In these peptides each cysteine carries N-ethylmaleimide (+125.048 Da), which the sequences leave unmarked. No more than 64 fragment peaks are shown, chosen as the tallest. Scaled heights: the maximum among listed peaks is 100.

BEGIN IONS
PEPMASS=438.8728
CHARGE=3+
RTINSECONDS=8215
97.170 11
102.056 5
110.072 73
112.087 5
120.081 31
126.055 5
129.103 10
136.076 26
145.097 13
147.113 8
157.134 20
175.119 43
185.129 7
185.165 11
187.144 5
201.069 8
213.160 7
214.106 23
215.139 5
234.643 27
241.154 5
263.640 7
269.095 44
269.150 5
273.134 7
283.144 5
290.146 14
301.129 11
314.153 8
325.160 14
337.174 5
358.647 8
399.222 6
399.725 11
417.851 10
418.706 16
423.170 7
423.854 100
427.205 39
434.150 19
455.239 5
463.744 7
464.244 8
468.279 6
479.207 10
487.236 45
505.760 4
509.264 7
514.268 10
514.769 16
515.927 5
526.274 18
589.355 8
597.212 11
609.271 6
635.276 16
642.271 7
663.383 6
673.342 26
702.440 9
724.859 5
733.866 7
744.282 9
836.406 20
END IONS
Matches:
- CLHYFVHDR - 0.99
Chemical formula: C60H83N17O15S; Calculated monoisotopic mass: 1313.5975 Da; Mass error: -0.7 ppm; Share of listed intensity explained: 48%; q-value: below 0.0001; Species: Drosophila melanogaster; Observed mass: 1313.597 Da; Stretches of unproven order: C1-L2
Interpreted peaks:
110.072	imm. H
112.087	imm. R-NH3
120.081	imm. F
136.076	imm. Y
175.119	y(1)
201.069	a(1)
214.106	y(3)^2
263.640	y(4)^2
273.134	HY-CO internal
290.146	y(2)
301.129	HY internal
314.153	a(2)
325.160	y(7)^3
337.174	y(5)^2
418.706	y(6)^2
427.205	y(3)
479.207	b(3)
487.236	y(7)^2
526.274	y(4)
642.271	b(4)
673.342	y(5)
836.406	y(6)

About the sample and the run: The sample material stems from Drosophila melanogaster. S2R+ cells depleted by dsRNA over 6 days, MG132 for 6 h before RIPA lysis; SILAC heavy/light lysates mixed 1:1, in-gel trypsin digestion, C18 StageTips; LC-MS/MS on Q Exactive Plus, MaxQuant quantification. The proteins were cleaved with trypsin. Instrument used: Q Exactive Plus. Fragmentation used: HCD.